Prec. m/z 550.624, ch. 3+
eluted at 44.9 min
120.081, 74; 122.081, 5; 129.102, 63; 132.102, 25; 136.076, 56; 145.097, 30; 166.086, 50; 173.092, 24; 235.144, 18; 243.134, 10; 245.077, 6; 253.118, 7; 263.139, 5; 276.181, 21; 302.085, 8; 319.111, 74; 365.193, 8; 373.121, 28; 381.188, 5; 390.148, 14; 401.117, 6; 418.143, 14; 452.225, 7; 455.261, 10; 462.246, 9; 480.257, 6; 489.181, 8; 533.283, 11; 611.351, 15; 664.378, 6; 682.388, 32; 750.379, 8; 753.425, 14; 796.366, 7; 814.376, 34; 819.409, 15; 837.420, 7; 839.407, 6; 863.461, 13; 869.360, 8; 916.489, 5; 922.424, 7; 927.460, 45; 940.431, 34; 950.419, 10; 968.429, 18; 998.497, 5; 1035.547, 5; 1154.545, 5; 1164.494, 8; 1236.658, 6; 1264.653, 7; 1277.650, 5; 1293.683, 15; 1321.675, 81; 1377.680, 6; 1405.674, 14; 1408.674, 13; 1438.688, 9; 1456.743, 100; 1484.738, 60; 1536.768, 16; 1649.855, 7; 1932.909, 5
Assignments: 120.081 -> imm(F) | 132.102 -> y1 | 136.076 -> imm(Y) | 753.425 -> y7 | 916.489 -> y8 | 1377.680 -> a12 | 1405.674 -> b12 | 1408.674 -> y12 | 1536.768 -> y13 | 1649.855 -> precursor
Peptide candidates:
1. LKDEFTYEKGGHLI 90%
Monoisotopic mass: 1648.8461 Da | Backbone bonds with an ion: 6 of 13 | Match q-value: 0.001 | From protein: E3 ubiquitin-protein ligase RNF13 (RNF13, O43567) | Taxon: Homo sapiens

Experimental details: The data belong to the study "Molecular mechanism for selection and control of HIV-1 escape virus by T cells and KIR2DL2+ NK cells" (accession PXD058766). Organisms in this study: Homo sapiens and Human immunodeficiency virus 1. HLA class I-peptide complexes immunoprecipitated with W6/32 from infected cells, acid-eluted, RP-HPLC pre-fractionated into odd/even pools; nanoLC C18 60 min gradient, Q Exactive HF-X DDA, HCD. Peptides analyzed as is, no protease digest.